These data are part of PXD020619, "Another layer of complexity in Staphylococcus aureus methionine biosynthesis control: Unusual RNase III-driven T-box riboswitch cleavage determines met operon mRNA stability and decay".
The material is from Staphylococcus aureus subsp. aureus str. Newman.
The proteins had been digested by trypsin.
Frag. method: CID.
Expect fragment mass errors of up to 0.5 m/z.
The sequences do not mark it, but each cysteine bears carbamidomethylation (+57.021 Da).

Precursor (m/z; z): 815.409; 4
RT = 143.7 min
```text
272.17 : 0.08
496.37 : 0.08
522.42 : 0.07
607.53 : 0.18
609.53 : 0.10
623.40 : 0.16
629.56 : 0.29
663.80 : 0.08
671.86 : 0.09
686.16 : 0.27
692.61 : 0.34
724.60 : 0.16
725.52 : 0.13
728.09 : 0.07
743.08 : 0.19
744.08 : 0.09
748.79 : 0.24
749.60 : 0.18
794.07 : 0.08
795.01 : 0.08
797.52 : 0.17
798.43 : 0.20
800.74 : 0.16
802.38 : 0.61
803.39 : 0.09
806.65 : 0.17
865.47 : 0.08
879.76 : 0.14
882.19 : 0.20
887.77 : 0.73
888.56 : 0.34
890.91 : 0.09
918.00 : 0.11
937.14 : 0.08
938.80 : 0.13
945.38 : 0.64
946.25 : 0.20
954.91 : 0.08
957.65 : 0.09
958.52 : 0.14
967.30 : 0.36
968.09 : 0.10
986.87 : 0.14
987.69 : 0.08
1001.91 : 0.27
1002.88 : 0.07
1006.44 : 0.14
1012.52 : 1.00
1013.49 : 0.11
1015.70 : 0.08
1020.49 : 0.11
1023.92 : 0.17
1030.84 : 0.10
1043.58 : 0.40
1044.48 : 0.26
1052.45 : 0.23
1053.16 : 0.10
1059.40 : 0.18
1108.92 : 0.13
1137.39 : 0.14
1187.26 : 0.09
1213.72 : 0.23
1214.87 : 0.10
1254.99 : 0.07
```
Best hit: SHGDLIKDFEDINYDLGIGLGVYDIHSPR
How sure: high
PTMs: none | Chemical formula: C146H220N38O47 | Share of listed intensity explained: 60% | Protein: 5-methyltetrahydropteroyltriglutamate--homocysteine methyltransferase (metE, A6QE38)
Ions assigned: y2 272.17, y4 496.37, y9^2 522.42, y11^2 607.53, y5 609.53, b6 623.40, b11^2 629.56, y12^2 663.80, b12^2 686.16, y13^2 692.61, y6 724.60, b13^2 743.08, y15^2 806.65, b15^2 882.19, y7 or y16^2 887.77, b16^2 938.80, y17^2 945.38, b17^2 967.30, y18^2 1001.91, y27^3 1012.52, b18^2 1023.92, y9 1043.58, y9 13C 1044.48, y19^2 1059.40, b20^2 1108.92, b21^2 1137.39, y11 1213.72, y11 13C 1214.87, y22^2 1254.99